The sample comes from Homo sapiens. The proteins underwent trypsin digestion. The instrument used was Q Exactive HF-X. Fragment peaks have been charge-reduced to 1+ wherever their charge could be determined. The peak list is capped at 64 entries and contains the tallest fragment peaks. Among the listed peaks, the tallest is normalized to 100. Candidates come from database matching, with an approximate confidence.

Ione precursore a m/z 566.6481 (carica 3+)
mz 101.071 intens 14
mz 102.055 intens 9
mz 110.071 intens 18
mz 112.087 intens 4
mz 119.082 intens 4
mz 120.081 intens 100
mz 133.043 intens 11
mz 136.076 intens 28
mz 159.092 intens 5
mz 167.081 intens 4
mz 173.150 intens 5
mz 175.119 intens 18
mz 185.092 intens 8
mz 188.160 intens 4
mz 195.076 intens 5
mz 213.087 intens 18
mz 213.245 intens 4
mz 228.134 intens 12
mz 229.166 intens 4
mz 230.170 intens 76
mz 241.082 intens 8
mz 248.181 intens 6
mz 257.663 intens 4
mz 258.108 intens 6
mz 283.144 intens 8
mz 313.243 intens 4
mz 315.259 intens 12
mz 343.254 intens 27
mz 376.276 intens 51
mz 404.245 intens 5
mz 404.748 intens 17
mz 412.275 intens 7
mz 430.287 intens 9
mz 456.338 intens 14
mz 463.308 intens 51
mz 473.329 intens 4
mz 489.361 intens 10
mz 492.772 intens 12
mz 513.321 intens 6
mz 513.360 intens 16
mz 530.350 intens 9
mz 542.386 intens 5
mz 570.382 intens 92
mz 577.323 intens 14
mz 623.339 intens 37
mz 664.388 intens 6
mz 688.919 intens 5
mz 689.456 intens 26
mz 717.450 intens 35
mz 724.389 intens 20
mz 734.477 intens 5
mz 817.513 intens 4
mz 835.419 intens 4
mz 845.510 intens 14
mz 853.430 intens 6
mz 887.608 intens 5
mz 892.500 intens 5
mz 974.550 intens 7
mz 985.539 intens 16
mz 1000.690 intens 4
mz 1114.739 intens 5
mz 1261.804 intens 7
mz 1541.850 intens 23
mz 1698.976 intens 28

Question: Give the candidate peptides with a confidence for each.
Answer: {"[+229.1629]-LLGGFQETC[+57.0215]SK[+229.1629]": "firm"}

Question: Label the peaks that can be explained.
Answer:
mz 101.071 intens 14 imm. Q
mz 102.055 intens 9 imm. E
mz 110.071 intens 18 ?
mz 112.087 intens 4 ?
mz 119.082 intens 4 ?
mz 120.081 intens 100 imm. F
mz 133.043 intens 11 imm. C(cam)
mz 136.076 intens 28 ?
mz 159.092 intens 5 ?
mz 167.081 intens 4 ?
mz 173.150 intens 5 ?
mz 175.119 intens 18 ?
mz 185.092 intens 8 ?
mz 188.160 intens 4 ?
mz 195.076 intens 5 ?
mz 213.087 intens 18 ?
mz 213.245 intens 4 ?
mz 228.134 intens 12 internal LGG
mz 229.166 intens 4 ?
mz 230.170 intens 76 cleaved tag
mz 241.082 intens 8 ?
mz 248.181 intens 6 ?
mz 257.663 intens 4 ?
mz 258.108 intens 6 internal QE
mz 283.144 intens 8 ?
mz 313.243 intens 4 ?
mz 315.259 intens 12 a1
mz 343.254 intens 27 b1
mz 376.276 intens 51 y1
mz 404.245 intens 5 ?
mz 404.748 intens 17 ?
mz 412.275 intens 7 ?
mz 430.287 intens 9 ?
mz 456.338 intens 14 b2
mz 463.308 intens 51 y2
mz 473.329 intens 4 ?
mz 489.361 intens 10 ?
mz 492.772 intens 12 ?
mz 513.321 intens 6 ?
mz 513.360 intens 16 b3
mz 530.350 intens 9 ?
mz 542.386 intens 5 a4
mz 570.382 intens 92 b4
mz 577.323 intens 14 ?
mz 623.339 intens 37 y3
mz 664.388 intens 6 ?
mz 688.919 intens 5 ?
mz 689.456 intens 26 a5
mz 717.450 intens 35 b5
mz 724.389 intens 20 y4
mz 734.477 intens 5 ?
mz 817.513 intens 4 a6
mz 835.419 intens 4 y5-H2O
mz 845.510 intens 14 b6
mz 853.430 intens 6 y5
mz 887.608 intens 5 ?
mz 892.500 intens 5 ?
mz 974.550 intens 7 b7
mz 985.539 intens 16 ?
mz 1000.690 intens 4 ?
mz 1114.739 intens 5 ?
mz 1261.804 intens 7 ?
mz 1541.850 intens 23 ?
mz 1698.976 intens 28 ?

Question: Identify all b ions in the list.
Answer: b1, b2, b3, b4, b5, b6 and b7.

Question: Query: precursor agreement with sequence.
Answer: m/z (calc) = 566.6481; error = 0.0 ppm.